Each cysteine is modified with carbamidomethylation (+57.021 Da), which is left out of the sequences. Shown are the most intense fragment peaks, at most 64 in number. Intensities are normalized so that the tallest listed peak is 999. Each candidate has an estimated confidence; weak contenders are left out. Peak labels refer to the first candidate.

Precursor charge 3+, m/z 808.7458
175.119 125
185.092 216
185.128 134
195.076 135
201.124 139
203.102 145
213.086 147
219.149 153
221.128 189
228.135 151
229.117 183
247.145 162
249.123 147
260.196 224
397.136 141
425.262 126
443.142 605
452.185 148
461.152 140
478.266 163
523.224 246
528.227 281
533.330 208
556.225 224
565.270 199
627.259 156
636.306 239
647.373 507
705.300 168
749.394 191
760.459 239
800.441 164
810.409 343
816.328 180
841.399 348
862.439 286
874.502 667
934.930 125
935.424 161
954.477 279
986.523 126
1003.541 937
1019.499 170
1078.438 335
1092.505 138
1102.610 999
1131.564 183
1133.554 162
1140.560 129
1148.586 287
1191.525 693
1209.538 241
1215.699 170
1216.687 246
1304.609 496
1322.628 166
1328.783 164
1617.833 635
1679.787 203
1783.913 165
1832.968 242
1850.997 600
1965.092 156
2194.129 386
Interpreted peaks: 185.128 -> internal IA | 201.124 -> internal DI-CO | 203.102 -> a(2) | 213.086 -> b(2)-H2O | 228.135 -> internal NL | 229.117 -> internal DI | 260.196 -> y(2) | 443.142 -> b(4)-H2O | 461.152 -> b(4) | 533.330 -> y(5) | 556.225 -> b(5)-H2O | 627.259 -> b(6)-H2O | 647.373 -> y(6) | 760.459 -> y(7) | 874.502 -> y(8) | 986.523 -> y(9)-NH3 | 1003.541 -> y(9) | 1078.438 -> b(10)-H2O | 1102.610 -> y(10) | 1191.525 -> b(11)-H2O | 1209.538 -> b(11) | 1215.699 -> y(11) | 1304.609 -> b(12)-H2O | 1322.628 -> b(12) | 1328.783 -> y(12) | 1832.968 -> y(17)-H2O | 1850.997 -> y(17) | 2194.129 -> y(20)
ID: ETDDIAGQHELIVENLNSSVLK
How sure: 0.99
Modifications: none
Monoisotopic mass: 2423.2180 Da
Mass error: -1.0 ppm
Matched intensity: 56%
Bonds covered: 12 of 21
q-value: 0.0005
Protein match: Uncharacterized protein (NEMVEDRAFT_v1g160673, A7RMS6)
Location: 77-98

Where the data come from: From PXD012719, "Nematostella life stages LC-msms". Sample: Nematostella vectensis. Cleaved with trypsin. Tandem mass spectra were obtained on Q Exactive. Where isotope peaks gave a fragment's charge, it was converted to its singly charged m/z.